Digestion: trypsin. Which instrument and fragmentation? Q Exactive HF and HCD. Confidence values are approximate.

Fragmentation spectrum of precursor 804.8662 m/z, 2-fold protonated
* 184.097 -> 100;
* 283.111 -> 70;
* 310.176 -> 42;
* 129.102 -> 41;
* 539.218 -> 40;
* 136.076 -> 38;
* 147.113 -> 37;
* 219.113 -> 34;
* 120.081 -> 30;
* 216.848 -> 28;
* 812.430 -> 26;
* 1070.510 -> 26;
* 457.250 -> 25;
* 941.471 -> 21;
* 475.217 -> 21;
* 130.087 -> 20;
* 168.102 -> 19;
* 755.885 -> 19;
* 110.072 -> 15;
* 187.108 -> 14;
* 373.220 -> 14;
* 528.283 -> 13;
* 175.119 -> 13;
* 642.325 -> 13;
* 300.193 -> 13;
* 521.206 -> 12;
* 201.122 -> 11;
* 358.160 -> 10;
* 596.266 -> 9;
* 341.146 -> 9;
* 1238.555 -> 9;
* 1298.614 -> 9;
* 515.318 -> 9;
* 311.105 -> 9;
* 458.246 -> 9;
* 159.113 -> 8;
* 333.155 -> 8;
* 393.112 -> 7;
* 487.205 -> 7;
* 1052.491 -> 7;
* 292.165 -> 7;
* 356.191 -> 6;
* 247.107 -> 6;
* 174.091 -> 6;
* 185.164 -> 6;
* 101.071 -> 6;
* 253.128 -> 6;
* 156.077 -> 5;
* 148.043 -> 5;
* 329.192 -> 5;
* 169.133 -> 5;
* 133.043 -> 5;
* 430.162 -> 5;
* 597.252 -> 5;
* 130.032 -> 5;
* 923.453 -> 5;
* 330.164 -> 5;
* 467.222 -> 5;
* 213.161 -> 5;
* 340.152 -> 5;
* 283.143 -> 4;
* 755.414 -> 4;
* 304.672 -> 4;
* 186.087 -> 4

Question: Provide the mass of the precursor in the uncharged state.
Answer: 1607.718 Da, found by subtracting 1.00728 from the m/z and multiplying the difference by 2.

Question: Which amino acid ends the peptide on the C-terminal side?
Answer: Lysine, K.

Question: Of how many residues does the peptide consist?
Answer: 12 residues in total.

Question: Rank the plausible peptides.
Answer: {"M(+15.99)YK(+100.02)EEGLNAFYK": "99%"}

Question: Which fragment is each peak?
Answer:
y1 147.11
y2 310.18
y3 457.25
y4 528.28
y5 642.33
y6 755.41
y7 812.43
y8 941.47
y9 1070.51
y10 1298.61
b2 311.11
b3 539.22
y1-H2O 129.10
y1-NH3 130.09
y2-H2O 292.17
y8-H2O 923.45
b2-CH4SO 247.11
b3-CH4SO 475.22
b3-H2O 521.21
a2 283.11
internal NA 186.09
internal AF 219.11
internal K(+100.02)E-CO 330.16
internal NAF 333.16
internal K(+100.02)E-H2O 340.15
internal GLNA 356.19
internal K(+100.02)E 358.16
internal K(+100.02)EE 487.21
imm(F) 120.08
imm(Y) 136.08